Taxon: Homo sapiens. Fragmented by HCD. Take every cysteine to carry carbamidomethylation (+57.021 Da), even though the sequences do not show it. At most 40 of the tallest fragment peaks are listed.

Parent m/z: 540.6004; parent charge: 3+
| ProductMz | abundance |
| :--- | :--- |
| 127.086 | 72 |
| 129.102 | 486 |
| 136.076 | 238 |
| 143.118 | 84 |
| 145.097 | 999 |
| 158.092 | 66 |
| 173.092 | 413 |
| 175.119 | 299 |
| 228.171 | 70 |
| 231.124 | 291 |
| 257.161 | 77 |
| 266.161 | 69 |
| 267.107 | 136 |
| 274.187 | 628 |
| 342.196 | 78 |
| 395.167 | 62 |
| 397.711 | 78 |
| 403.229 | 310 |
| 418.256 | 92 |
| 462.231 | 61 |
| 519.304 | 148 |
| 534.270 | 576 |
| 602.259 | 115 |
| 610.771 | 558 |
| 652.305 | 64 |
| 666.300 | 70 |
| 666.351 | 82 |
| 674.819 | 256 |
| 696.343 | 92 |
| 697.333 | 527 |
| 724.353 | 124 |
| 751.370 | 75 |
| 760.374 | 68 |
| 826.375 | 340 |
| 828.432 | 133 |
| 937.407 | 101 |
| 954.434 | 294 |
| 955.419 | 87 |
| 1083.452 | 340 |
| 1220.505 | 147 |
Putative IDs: {"TAVKHEQEYMEVR": 0.99}
PTMs: none
Chemical formula: C69H110N20O23S
Calculated mass: 1618.7773 Da
Error: +1.3 ppm
Explained intensity: 76%
Cleavages seen: 10 of 12
Neutral mass: 1618.779 Da
Order not fixed by the main ion series: T1-A2, H5-E6
What each peak is: a2 (145.097), y2 (274.187), y4 (534.270), y9++ (610.771), y5 (697.333), b2 (173.092), y6 (826.375), y3 (403.229), y1 (175.119), y7 (954.434), y10++ (674.819), imm Y (136.076), b5-H2O (519.304), int HE (267.107), y11++ (724.353), y9-NH3++ (602.259), y7-NH3 (937.407), b6 (666.351), b7++ (397.711), y2-NH3 (257.161), y10-NH3++ (666.300), int VK (228.171), int KH (266.161), y1-NH3 (158.092), int HEQ (395.167), b8++ (462.231)